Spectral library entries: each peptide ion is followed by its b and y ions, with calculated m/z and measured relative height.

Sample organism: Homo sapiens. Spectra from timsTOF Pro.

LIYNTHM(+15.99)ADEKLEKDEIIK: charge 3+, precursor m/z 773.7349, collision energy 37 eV
<pre>
260.197; 627 (y2),
373.281; 394 (y3),
390.239; 999 (b3),
445.215; 328 (b7 2+),
494.290; 547 (y8 2+),
502.324; 73 (y4),
504.282; 387 (b4),
558.337; 759 (y9 2+),
605.329; 372 (b5),
617.350; 306 (y5),
622.858; 773 (y10 2+),
666.816; 321 (b11 2+),
680.372; 539 (y11 2+),
715.891; 343 (y12 2+),
742.388; 460 (b6),
745.445; 627 (y6),
787.880; 182 (b13 2+),
789.408; 467 (y13 2+),
857.938; 379 (y14 2+),
874.488; 613 (y7),
889.424; 532 (b7),
908.461; 175 (y15 2+),
909.441; 394 (b15 2+),
965.483; 715 (y16 2+),
973.962; 387 (b16 2+),
987.572; 379 (y8),
1030.504; 394 (b17 2+),
1047.015; 839 (y17 2+),
1075.488; 80 (b9),
1087.046; 372 (b18 2+),
1103.557; 379 (y18 2+),
1204.530; 160 (b10),
1244.710; 656 (y10),
1332.625; 197 (b11)
</pre>

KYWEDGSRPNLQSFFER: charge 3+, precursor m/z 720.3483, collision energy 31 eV
<pre>
292.166; 76 (b2),
478.245; 363 (b3),
569.288; 369 (y9 2+),
598.298; 560 (y4),
607.287; 178 (b4),
673.828; 528 (b11 2+),
685.330; 356 (y5),
690.855; 267 (y11 2+),
719.365; 999 (y12 2+),
722.314; 248 (b5),
776.879; 776 (y13 2+),
841.400; 439 (y14 2+),
926.473; 64 (y7),
928.442; 299 (b15 2+),
934.440; 617 (y15 2+),
1015.971; 528 (y16 2+),
1137.569; 216 (y9)
</pre>

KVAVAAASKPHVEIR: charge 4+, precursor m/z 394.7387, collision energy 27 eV
<pre>
288.203; 428 (y2),
299.208; 128 (b3),
327.190; 164 (y5 2+),
375.716; 84 (y6 2+),
398.276; 155 (b4),
417.246; 155 (y3),
439.764; 99 (y7 2+),
462.287; 42 (b10 2+),
469.313; 108 (b5),
483.280; 75 (y8 2+),
516.314; 243 (y4),
518.799; 122 (y9 2+),
540.350; 99 (b6),
653.373; 444 (y5),
750.426; 999 (y6),
878.521; 55 (y7),
965.553; 66 (y8),
1036.590; 55 (y9),
1107.627; 16 (y10)
</pre>

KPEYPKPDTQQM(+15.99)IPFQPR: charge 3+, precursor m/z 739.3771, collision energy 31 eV
<pre>
226.155; 551 (b2),
272.172; 672 (y2),
322.679; 525 (y5 2+),
355.198; 333 (b3),
400.230; 384 (y3),
478.248; 359 (b8 2+),
516.768; 154 (y8 2+),
518.261; 224 (b4),
547.299; 506 (y4),
580.798; 429 (y9 2+),
592.801; 384 (b10 2+),
644.352; 999 (y5),
730.348; 532 (b12 2+),
737.361; 711 (y12 2+),
743.409; 307 (b6),
757.436; 340 (y6),
786.890; 333 (b13 2+),
840.461; 269 (b7),
849.935; 359 (y14 2+),
904.471; 365 (y7),
908.951; 301 (b15 2+),
931.467; 205 (y15 2+),
955.488; 269 (b8),
972.980; 352 (b16 2+),
995.988; 288 (y16 2+),
1032.530; 288 (y8),
1044.515; 532 (y17 2+),
1056.536; 160 (b9),
1184.595; 160 (b10)
</pre>

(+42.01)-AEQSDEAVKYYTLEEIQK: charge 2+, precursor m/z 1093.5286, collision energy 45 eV
<pre>
275.171; 999 (y2),
458.188; 734 (b4),
517.298; 495 (y4),
702.258; 410 (b6),
759.425; 196 (y6),
773.295; 410 (b7),
860.472; 658 (y7),
1023.536; 222 (y8),
1186.599; 333 (y9),
1484.800; 85 (y12)
</pre>

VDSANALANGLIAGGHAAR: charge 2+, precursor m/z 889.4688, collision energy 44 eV
<pre>
246.156; 232 (y2),
302.135; 354 (b3),
317.193; 569 (y3),
373.172; 209 (b4),
454.252; 349 (y4),
487.215; 407 (b5),
511.274; 668 (y5),
558.252; 616 (b6),
568.295; 534 (y6),
639.332; 999 (y7),
671.336; 273 (b7),
742.373; 395 (b8),
752.416; 412 (y8),
856.416; 116 (b9),
865.500; 308 (y9),
913.437; 151 (b10),
922.522; 726 (y10),
1026.521; 122 (b11),
1036.565; 238 (y11),
1107.602; 662 (y12),
1139.605; 163 (b12),
1220.686; 401 (y13),
1291.723; 401 (y14)
</pre>

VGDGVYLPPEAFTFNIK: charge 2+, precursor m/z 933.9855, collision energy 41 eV
<pre>
272.124; 999 (b3),
329.146; 986 (b4),
428.214; 552 (b5),
591.277; 802 (b6),
704.361; 946 (b7),
801.414; 618 (b8),
840.461; 683 (y7),
898.467; 762 (b9),
1027.510; 381 (b10),
1066.557; 158 (y9),
1163.609; 776 (y10),
1276.694; 276 (y11)
</pre>

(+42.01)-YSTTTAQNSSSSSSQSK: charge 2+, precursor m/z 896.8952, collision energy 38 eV
<pre>
495.209; 999 (b4),
710.332; 725 (y7),
797.364; 575 (y8),
884.396; 780 (y9),
909.395; 725 (b8)
</pre>

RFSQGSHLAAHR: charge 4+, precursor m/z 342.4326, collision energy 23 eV
<pre>
304.177; 283 (b2),
312.178; 310 (y2),
383.215; 999 (y3),
391.209; 371 (b3),
454.252; 460 (y4),
567.336; 221 (y5),
576.289; 212 (b5),
791.427; 318 (y7)
</pre>

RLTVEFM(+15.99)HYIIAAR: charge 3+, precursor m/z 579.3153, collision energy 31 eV
<pre>
317.193; 211 (y3),
371.240; 202 (b3),
422.245; 282 (y7 2+),
430.277; 319 (y4),
470.309; 165 (b4),
495.763; 110 (y8 2+),
515.761; 187 (b8 2+),
543.361; 757 (y5),
569.297; 141 (y9 2+),
597.292; 215 (b9 2+),
599.351; 999 (b5),
683.353; 172 (y11 2+),
706.425; 447 (y6),
733.877; 181 (y12 2+),
746.420; 450 (b6),
843.484; 37 (y7),
893.455; 337 (b7),
990.519; 64 (y8),
1030.514; 193 (b8)
</pre>

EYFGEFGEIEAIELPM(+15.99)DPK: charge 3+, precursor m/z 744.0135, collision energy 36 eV
<pre>
244.166; 148 (y2),
293.113; 143 (b2),
359.193; 130 (y3),
440.182; 76 (b3),
479.749; 278 (y8 2+),
497.203; 92 (b4),
506.228; 102 (y4),
603.281; 999 (y5),
626.246; 206 (b5),
716.365; 433 (y6),
729.363; 105 (y13 2+),
773.314; 138 (b6),
830.336; 158 (b7),
845.407; 357 (y7),
958.491; 260 (y8),
959.378; 122 (b8),
1029.529; 97 (y9),
1072.462; 25 (b9),
1158.571; 28 (y10),
1201.505; 133 (b10),
1272.542; 107 (b11),
1514.669; 107 (b13)
</pre>

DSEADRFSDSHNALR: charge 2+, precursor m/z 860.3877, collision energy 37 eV
<pre>
518.173; 999 (b5),
697.374; 985 (y6),
812.401; 642 (y7),
1023.401; 428 (b9),
1046.501; 942 (y9),
1545.656; 171 (b14)
</pre>